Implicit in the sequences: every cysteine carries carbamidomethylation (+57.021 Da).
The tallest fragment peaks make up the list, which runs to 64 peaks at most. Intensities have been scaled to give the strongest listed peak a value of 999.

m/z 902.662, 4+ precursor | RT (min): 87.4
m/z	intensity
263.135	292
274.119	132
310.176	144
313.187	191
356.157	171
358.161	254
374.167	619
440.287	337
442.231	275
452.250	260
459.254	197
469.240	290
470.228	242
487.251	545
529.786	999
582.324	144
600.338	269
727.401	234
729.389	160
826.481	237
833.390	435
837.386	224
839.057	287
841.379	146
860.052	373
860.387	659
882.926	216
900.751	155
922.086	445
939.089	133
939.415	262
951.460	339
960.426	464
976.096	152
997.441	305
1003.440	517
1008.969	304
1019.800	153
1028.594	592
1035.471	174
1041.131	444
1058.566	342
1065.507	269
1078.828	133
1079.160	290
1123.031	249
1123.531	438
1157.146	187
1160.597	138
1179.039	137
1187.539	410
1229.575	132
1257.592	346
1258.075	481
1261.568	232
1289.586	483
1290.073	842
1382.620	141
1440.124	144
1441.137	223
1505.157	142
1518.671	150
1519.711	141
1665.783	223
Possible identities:
* SSAQLLEDWGM(+15.99)EDIDHVFSEEDYRTLTNYK, 99%
Chemical formula: C157H231N39O57S; Theoretical neutral mass: 3606.6097 Da; Share of listed intensity explained: 63%; Protein: Chromodomain-helicase-DNA-binding protein 4 (CHD4, Q14839); Order taken from the database: S1-Q4, G10-M11, F18-D22, Y23-L26, T27-N28, Y29-K30
Peak labels:
263.135	292	y4^2
274.119	132	?
310.176	144	y2
313.187	191	int(AQL)
356.157	171	b4-H2O
358.161	254	int(LED)
374.167	619	b4
440.287	337	?
442.231	275	?
452.250	260	?
459.254	197	a5
469.240	290	b5-H2O
470.228	242	b5-NH3
487.251	545	b5
529.786	999	y8^2
582.324	144	b6-H2O
600.338	269	b6
727.401	234	?
729.389	160	b7
826.481	237	?
833.390	435	y13^2
837.386	224	?
839.057	287	?
841.379	146	?
860.052	373	y21^3
860.387	659	y21^3+i
882.926	216	y14^2
900.751	155	?
922.086	445	y22^3
939.089	133	?
939.415	262	?
951.460	339	y15^2
960.426	464	y23^3
976.096	152	?
997.441	305	?
1003.440	517	y24^3
1008.969	304	y16^2
1019.800	153	?
1028.594	592	?
1035.471	174	?
1041.131	444	y25^3
1058.566	342	y8
1065.507	269	y17^2
1078.828	133	y26^3
1079.160	290	y26^3+i
1123.031	249	y18^2
1123.531	438	y18^2+i
1157.146	187	?
1160.597	138	?
1179.039	137	y19-NH3^2
1187.539	410	y19^2
1229.575	132	?
1257.592	346	?
1258.075	481	?
1261.568	232	?
1289.586	483	y21^2
1290.073	842	?
1382.620	141	y22^2
1440.124	144	y23^2
1441.137	223	?
1505.157	142	?
1518.671	150	?
1519.711	141	?
1665.783	223	y13

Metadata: The sample comes from Homo sapiens. Experimental condition: strain: U2OS; treatment: untreated; time: 0 h; extract: His10-SUMO-2 conjugate purification (denaturing). Cleavage enzyme: trypsin. Frag. method: HCD.